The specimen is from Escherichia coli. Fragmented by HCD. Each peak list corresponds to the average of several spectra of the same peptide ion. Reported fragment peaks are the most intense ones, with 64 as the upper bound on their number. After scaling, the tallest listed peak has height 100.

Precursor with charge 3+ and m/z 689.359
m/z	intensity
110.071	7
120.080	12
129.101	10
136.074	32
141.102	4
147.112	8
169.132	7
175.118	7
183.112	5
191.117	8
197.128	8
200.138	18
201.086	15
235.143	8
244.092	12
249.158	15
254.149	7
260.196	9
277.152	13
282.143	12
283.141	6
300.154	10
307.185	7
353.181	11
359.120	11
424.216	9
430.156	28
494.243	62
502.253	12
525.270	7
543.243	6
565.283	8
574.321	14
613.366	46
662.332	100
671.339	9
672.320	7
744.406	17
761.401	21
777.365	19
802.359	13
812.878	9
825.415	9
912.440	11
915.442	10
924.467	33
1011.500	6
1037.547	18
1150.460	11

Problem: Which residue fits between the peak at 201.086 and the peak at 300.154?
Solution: Gap: 99.068 | Match: valine (V) | Residue mass: 99.068

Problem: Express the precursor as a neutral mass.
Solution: Take the m/z, subtract 1.00728, multiply what remains by 3, and you get 2065.055 Da.

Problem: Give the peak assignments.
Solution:
147.112,y1
494.243,y4
565.283,y5
283.141,y5^2
662.332,y6
761.401,y7
924.467,y8
1037.547,y9
201.086,b2
300.154,b3
671.339,b8
129.101,y1-H2O
282.143,b3-H2O
353.181,b4-H2O
424.216,b5-H2O
525.270,b6-H2O
825.415,b10-H2O
912.440,b11-H2O
1011.500,b12-H2O
169.132,int VP-CO
197.128,int VP
249.158,int IY-CO
277.152,int IY
120.080,immonium F
136.074,immonium Y

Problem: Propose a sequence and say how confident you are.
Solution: EAVAATGATASVIYVPAPFCK
Estimated confidence: 99%
Next best: none close

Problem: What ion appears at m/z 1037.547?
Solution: The peak at m/z 1037.547 is assigned to y9, which represents the last 9 residues (IYVPAPFCK), charge 1+.

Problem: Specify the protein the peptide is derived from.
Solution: Succinate--CoA ligase [ADP-forming] subunit alpha (sucD, P0AGE9), residues 59 to 79.